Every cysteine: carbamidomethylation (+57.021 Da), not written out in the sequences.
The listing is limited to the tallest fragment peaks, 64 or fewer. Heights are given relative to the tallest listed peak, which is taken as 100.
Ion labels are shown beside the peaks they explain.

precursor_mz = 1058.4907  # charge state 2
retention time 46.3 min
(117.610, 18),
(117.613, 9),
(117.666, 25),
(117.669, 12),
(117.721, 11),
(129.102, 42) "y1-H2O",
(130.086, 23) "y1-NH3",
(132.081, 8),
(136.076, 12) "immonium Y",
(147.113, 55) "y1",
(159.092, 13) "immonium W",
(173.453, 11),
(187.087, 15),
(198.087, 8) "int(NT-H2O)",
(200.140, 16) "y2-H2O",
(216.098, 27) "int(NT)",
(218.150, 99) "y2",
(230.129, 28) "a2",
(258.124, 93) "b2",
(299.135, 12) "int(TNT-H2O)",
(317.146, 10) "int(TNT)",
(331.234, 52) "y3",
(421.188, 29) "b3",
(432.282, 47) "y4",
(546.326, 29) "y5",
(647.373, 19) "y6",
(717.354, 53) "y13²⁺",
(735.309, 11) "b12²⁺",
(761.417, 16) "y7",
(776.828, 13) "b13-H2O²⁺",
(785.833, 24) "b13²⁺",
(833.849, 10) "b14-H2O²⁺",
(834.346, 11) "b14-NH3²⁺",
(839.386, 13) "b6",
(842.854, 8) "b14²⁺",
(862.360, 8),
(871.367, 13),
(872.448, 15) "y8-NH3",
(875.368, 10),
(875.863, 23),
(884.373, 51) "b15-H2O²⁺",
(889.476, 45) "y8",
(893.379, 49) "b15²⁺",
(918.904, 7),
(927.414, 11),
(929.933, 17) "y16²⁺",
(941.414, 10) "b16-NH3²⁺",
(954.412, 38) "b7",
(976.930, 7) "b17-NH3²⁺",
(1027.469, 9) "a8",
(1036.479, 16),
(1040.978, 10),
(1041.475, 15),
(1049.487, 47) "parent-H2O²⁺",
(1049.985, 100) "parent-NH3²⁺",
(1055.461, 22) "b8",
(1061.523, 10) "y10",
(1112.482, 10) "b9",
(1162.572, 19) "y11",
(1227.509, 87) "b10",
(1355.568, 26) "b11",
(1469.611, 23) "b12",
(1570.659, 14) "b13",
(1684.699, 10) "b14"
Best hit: AWYFDRDTGDQNTNTLAK
How sure: confident
Chemical formula: C92H134N26O32
Calculated mass: 2114.9657 Da
Error: +0.5 ppm
Intensity explained: 86%
Backbone bonds with an ion: 15 of 17
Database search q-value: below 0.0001
Taxon: Sulfurospirillum multivorans
Order not fixed by the main ion series: A1-W2, F4-D5

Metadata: The study covers Sulfurospirillum multivorans and Sulfurospirillum cavolei NBRC 109482. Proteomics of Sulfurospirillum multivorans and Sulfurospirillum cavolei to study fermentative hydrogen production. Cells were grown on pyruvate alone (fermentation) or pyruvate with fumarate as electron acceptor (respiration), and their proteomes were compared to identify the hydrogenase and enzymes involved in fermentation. Conditions of this sample: material: cells; extract: crude extract, short SDS gel cleanup. Peptides were produced with trypsin as the protease. The peptide ions were fragmented by HCD; the mass spectrometer was Orbitrap Fusion.